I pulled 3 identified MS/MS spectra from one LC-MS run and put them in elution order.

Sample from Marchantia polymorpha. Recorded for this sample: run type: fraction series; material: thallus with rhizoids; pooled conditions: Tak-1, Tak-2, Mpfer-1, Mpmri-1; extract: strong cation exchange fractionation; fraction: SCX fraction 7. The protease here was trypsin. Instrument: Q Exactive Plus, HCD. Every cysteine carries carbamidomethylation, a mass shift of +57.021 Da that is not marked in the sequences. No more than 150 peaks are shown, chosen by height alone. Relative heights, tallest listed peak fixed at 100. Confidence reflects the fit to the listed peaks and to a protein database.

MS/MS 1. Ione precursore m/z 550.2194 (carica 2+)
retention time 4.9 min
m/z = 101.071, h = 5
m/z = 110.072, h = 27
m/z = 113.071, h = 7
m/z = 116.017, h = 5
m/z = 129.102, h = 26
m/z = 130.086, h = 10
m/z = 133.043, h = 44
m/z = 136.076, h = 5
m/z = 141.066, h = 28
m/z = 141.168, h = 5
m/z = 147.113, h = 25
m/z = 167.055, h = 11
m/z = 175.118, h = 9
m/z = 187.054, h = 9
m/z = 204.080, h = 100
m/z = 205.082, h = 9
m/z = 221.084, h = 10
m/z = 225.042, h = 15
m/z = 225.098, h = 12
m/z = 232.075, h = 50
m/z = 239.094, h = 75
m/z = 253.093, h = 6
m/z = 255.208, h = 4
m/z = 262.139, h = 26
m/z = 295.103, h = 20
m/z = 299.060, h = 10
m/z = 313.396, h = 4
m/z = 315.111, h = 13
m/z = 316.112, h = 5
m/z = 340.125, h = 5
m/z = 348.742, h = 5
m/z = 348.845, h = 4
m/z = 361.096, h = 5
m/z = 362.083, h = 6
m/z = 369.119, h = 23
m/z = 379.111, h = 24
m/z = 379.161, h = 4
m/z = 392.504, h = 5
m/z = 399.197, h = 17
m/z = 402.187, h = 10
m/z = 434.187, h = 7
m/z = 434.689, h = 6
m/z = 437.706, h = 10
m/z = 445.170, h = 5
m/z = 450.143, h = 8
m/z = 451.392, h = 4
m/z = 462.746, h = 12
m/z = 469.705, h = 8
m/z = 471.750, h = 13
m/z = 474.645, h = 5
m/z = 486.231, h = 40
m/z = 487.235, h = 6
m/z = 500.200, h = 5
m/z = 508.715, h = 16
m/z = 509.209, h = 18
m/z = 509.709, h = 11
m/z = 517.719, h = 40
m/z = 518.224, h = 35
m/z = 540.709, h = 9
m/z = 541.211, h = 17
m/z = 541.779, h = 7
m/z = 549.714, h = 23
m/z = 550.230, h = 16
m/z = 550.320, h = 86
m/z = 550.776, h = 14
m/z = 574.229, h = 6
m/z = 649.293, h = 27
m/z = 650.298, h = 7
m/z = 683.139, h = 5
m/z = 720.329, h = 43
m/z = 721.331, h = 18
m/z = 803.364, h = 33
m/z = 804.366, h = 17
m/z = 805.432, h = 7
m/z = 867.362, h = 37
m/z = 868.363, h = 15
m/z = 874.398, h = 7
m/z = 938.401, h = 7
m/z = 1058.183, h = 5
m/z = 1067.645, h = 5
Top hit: CAM(ox)AYSHDK isolated at M+1
Est. probability: 0.90
Not ruled out: -
Molecular formula: C44H67N13O16S2; Calculated mass: 1097.4270 Da; Intensity explained: 61%; Bond coverage: 8 of 8; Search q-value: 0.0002
Interpreted peaks: y(1) 147.113; y(2) 262.139; y(3) 399.197; y(4) 486.231; y(5) 649.293; y(6) 720.329; y(7) 867.362; y(7)²⁺ 434.187; y(8) 938.401; y(8)²⁺ 469.705; b(2) 232.075; b(3) 379.111; b(4) 450.143; y(1)-H2O 129.102; y(1)-NH3 130.086; y(7)-CH4SO 803.364; y(7)-CH4SO²⁺ 402.187; y(8)-CH4SO 874.398; y(8)-CH4SO²⁺ 437.706; b(3)-CH4SO 315.111; b(3)-H2O 361.096; a(1) 133.043; a(2) 204.080; parent-CH4SO²⁺ 517.719; parent-H2O²⁺ 540.709; parent-NH3²⁺ 541.211; int SH 225.098; int HD 253.093; int SHD 340.125; Imm-H 110.072; Imm-Y 136.076; a(2) iso1 205.082; b(3)-CH4SO iso1 316.112; y(7)²⁺ iso1 434.689; y(4) iso1 487.235; parent-CH4SO²⁺ iso1 518.224; y(5) iso1 650.298; y(6) iso1 721.331; y(7)-CH4SO iso1 804.366; y(7) iso1 868.363

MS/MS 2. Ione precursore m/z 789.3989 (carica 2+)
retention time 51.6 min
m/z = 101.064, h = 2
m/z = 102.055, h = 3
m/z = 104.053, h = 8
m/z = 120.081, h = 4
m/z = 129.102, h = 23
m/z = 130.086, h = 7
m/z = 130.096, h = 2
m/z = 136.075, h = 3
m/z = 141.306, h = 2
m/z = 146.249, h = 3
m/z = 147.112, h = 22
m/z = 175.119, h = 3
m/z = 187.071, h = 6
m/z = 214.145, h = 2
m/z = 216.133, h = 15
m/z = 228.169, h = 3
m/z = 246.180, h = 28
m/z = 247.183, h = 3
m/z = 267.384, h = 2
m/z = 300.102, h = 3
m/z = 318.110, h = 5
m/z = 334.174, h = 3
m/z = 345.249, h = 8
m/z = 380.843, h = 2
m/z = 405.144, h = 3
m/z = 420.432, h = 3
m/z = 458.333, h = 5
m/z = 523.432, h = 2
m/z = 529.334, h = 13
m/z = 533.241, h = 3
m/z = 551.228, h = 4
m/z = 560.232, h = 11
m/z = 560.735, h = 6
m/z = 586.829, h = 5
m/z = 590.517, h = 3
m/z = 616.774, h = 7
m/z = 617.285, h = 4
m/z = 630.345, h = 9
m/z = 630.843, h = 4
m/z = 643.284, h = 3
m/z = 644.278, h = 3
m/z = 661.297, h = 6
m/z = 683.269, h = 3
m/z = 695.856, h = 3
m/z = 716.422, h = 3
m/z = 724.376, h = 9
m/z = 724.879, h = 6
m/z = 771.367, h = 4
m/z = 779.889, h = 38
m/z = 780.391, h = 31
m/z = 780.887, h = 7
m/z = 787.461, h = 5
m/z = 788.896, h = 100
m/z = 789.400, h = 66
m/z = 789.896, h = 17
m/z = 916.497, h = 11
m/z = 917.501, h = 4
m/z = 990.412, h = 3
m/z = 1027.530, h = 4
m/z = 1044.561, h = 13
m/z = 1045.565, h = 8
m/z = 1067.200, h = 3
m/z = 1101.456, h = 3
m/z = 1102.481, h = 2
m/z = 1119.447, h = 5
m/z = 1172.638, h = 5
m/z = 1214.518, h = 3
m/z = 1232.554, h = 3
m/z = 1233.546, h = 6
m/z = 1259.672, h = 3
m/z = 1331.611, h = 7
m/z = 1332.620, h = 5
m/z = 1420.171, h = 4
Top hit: EGMSKQEAEELVVK isolated at M+1
Est. probability: 0.99
Not ruled out: -
Molecular formula: C66H113N17O25S; Calculated mass: 1575.7814 Da; Intensity explained: 88%; Bond coverage: 13 of 13; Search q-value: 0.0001
Interpreted peaks: y(1) 147.112; y(2) 246.180; y(3) 345.249; y(4) 458.333; y(6) 716.422; y(7) 787.461; y(8) 916.497; y(9) 1044.561; y(10) 1172.638; y(10)²⁺ 586.829; y(11) 1259.672; y(11)²⁺ 630.345; y(12)²⁺ 695.856; y(13)²⁺ 724.376; b(2) 187.071; b(3) 318.110; b(4) 405.144; b(5) 533.241; b(6) 661.297; b(9) 990.412; b(10) 1119.447; b(10)²⁺ 560.232; b(11) 1232.554; b(11)²⁺ 616.774; b(12) 1331.611; y(1)-H2O 129.102; y(1)-NH3 130.086; y(2)-H2O 228.169; y(9)-NH3 1027.530; b(3)-H2O 300.102; b(6)-H2O 643.284; b(6)-NH3 644.278; b(10)-H2O 1101.456; b(10)-H2O²⁺ 551.228; b(11)-H2O 1214.518; a(1) 102.055; parent-H2O²⁺ 779.889; parent²⁺ 788.896; int SK 216.133; Imm-M 104.053; y(2) iso1 247.183; b(10)²⁺ iso1 560.735; y(11)²⁺ iso1 630.843; y(13)²⁺ iso1 724.879; parent-H2O²⁺ iso1 780.391; parent-H2O²⁺ iso2 780.887; parent²⁺ iso1 789.400; parent²⁺ iso2 789.896; y(8) iso1 917.501; y(9) iso1 1045.565; b(12) iso1 1332.620

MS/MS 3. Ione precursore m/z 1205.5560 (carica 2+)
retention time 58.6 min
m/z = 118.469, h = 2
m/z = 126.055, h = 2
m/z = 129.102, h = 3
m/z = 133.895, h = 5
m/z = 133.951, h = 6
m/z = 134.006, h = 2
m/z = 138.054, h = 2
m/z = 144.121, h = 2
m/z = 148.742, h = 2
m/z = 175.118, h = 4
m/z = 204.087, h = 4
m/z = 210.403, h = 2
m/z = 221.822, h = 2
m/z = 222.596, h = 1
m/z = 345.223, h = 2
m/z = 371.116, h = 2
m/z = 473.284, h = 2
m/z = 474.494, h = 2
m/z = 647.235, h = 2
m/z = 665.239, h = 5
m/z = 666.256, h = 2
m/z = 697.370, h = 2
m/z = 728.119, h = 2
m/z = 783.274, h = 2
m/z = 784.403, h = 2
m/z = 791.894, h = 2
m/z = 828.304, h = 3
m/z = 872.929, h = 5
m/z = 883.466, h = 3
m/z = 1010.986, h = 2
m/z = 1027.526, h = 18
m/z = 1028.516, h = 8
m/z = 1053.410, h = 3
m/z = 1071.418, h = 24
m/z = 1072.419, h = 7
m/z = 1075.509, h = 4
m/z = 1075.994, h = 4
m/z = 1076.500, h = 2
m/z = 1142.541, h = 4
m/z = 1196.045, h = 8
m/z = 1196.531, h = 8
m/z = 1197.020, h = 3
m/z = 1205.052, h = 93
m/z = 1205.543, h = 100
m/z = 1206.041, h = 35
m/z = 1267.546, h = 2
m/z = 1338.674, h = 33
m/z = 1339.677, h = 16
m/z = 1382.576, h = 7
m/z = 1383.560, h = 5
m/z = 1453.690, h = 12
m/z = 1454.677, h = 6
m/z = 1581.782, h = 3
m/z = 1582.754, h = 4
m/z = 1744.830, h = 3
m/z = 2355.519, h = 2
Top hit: SGDEFEYKDPVDGSVSSHQGIR isolated at M+1
Est. probability: 0.99
Not ruled out: -
Molecular formula: C102H153N29O39; Calculated mass: 2408.0880 Da; Intensity explained: 57%; Bond coverage: 14 of 21; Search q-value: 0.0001
Interpreted peaks: y(1) 175.118; y(3) 345.223; y(4) 473.284; y(6) 697.370; y(7) 784.403; y(8) 883.466; y(10) 1027.526; y(11) 1142.541; y(13) 1338.674; y(14) 1453.690; y(15) 1581.782; y(16) 1744.830; y(16)²⁺ 872.929; y(18)²⁺ 1010.986; y(19)²⁺ 1075.509; b(6) 665.239; b(7) 828.304; b(9) 1071.418; b(11) 1267.546; b(12) 1382.576; b(4)-H2O 371.116; b(6)-H2O 647.235; b(9)-H2O 1053.410; parent-H2O²⁺ 1196.045; parent-NH3²⁺ 1196.531; parent²⁺ 1205.052; b(9) iso1 1072.419; y(13) iso1 1339.677